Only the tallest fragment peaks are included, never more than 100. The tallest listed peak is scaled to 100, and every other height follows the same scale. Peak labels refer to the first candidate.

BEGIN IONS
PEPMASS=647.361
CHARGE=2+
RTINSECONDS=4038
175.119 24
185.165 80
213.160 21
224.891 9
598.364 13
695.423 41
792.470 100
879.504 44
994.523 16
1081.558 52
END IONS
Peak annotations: 175.119 y(1); 598.364 y(6); 695.423 y(7); 792.470 y(8); 879.504 y(9); 994.523 y(10); 1081.558 y(11); 213.160 b(2); 185.165 a(2)
Best match: VISDSPPPAAIAR
Confidence: 0.99
PTMs: none | Chemical formula: C57H96N16O18 | Intensity explained: 98% | Backbone bonds with an ion: 7 of 12 | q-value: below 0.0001 | Residues the ladder does not order: V1-I2, P8-A12

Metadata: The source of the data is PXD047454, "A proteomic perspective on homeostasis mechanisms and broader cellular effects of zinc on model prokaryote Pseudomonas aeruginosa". The sample was obtained from Pseudomonas aeruginosa PAO1. Experimental condition: material: cells; medium: M9 minimal medium; time: 16 h (mid-log phase). Peptides were generated by digestion with trypsin. Instrument = Q Exactive.